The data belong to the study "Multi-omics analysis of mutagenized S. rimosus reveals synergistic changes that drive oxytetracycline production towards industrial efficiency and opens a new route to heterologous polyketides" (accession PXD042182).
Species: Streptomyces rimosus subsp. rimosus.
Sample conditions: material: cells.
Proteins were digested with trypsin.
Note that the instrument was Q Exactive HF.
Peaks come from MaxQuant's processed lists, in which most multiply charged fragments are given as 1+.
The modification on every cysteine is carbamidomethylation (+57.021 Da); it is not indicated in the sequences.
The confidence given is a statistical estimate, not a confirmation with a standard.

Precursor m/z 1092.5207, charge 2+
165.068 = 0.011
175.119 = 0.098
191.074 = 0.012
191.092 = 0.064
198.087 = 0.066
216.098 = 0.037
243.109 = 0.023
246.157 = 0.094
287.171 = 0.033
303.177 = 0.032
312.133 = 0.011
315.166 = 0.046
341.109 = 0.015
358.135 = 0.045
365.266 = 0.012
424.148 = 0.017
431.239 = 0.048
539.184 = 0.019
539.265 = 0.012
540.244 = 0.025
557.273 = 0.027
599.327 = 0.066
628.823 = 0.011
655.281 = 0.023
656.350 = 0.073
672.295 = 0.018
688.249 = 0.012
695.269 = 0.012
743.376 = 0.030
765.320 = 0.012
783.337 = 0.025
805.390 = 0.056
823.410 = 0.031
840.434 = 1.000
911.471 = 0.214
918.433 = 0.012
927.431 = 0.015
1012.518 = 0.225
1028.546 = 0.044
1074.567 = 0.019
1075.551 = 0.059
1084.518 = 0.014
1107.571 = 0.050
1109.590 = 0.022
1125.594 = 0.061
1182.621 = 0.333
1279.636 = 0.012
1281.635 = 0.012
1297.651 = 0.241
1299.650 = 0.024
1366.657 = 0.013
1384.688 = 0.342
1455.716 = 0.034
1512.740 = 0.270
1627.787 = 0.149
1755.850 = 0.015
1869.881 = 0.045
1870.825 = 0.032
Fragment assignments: 175.119 (y1), 303.177 (y2), 431.239 (y3), 599.327 (y5), 656.350 (y6), 743.376 (y7), 840.434 (y8), 911.471 (y9), 1012.518 (y10), 1125.594 (y11), 1182.621 (y12), 1297.651 (y13), 1384.688 (y14), 1455.716 (y15), 1512.740 (y16), 1627.787 (y17), 1755.850 (y18), 1869.881 (y19), 216.098 (b3), 315.166 (b4), 557.273 (b6), 672.295 (b7), 823.410 (y8-NH3), 1279.636 (y13-H2O), 1366.657 (y14-H2O), 805.390 (y17-H2O 2+), 198.087 (b3-H2O), 539.265 (b6-H2O), 540.244 (b6-NH3), 783.337 (b9-NH3), 287.171 (a4), 243.109 (int(NQ)), 358.135 (int(NQD))
Interpretation: GSAVNQDGASN[Deamidated]GLTAPSGPAQQR
ID confidence: 99%
Formula: C87H142N30O36 | Calculated mass: 2183.0203 Da | Precursor mass error: +3.0 ppm | Intensity explained: 86% | From protein: Phenolphthiocerol synthesis polyketide synthase type I Pks15/1 (SRIMR7_01695, A0ABY3YX70) | Location: 923-945 | Taxon: Streptomyces rimosus | Observed mass: 2183.027 Da